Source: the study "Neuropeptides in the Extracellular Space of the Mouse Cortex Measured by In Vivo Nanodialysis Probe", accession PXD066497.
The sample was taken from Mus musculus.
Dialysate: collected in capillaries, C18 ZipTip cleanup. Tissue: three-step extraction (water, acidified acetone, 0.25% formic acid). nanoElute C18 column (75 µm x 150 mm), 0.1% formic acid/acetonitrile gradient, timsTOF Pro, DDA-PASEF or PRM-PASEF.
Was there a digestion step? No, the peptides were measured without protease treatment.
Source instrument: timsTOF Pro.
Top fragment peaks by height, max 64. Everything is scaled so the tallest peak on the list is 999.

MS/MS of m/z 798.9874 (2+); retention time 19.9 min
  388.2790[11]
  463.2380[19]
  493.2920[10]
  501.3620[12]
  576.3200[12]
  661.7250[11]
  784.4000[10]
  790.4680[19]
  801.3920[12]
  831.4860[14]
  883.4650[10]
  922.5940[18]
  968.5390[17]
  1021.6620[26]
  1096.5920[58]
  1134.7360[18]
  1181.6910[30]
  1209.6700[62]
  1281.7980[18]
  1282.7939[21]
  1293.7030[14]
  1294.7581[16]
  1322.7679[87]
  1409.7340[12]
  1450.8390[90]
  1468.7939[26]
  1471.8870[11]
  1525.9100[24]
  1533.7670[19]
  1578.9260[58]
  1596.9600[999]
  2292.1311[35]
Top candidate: APFFIVRHQLLKK
Est. probability: 99%
Modifications: none; Monoisotopic mass: 1595.9664 Da; Explained intensity: 85%; Backbone bonds with an ion: 11 of 12; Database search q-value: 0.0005; Source protein: Cytochrome c oxidase subunit 7C, mitochondrial (Cox7c, P17665); Position in protein: 51-63; Stretches of unproven order: P2-F3
Peak labels: b4 (463.2380), b5 (576.3200), parent-NH3²⁺ (790.4680), b7 (831.4860), y7 (922.5940), b8 (968.5390), y8 (1021.6620), b9 (1096.5920), y9 (1134.7360), a10 (1181.6910), b10 (1209.6700), y10 (1281.7980), y10 iso1 (1282.7939), b11 (1322.7679), b12 (1450.8390), y12 (1525.9100), parent (1596.9600)